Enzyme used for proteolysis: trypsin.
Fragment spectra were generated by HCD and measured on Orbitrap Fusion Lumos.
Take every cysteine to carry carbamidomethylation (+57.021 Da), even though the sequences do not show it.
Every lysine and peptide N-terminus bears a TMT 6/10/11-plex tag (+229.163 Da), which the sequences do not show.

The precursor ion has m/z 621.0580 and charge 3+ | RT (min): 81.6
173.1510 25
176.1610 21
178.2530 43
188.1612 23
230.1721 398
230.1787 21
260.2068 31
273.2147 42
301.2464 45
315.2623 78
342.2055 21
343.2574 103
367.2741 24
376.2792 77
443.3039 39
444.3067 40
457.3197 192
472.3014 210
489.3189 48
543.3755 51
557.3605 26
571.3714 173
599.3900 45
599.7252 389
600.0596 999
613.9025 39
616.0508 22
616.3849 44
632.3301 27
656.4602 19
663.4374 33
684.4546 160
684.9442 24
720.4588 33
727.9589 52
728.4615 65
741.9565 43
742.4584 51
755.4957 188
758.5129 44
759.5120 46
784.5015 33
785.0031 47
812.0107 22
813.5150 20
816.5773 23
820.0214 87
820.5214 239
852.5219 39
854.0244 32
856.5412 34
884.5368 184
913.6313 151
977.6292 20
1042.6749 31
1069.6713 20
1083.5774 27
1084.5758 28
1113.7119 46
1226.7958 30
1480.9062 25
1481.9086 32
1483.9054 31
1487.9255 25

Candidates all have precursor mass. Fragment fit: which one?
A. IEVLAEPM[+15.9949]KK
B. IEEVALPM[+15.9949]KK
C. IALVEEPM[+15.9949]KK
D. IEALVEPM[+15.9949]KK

A. Match counts for b and y ions: 10 for A, 7 for B, 7 for C and 8 for D.

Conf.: confident, 99%
Peak identities:
376.28 y1
367.27 y2++
977.63 y4
489.32 y4++
343.26 b1
472.30 b2
571.37 b3
684.45 b4
755.50 b5
884.54 b6
816.58 y3-CH4SO
913.63 y4-CH4SO
457.32 y4-CH4SO++
1042.67 y5-CH4SO
1113.71 y6-CH4SO
1226.80 y7-CH4SO
315.26 a1
444.31 a2
543.38 a3
656.46 a4
856.54 a6
599.73 parent-CH4SO+++
342.21 internal EVL
230.17 tag ion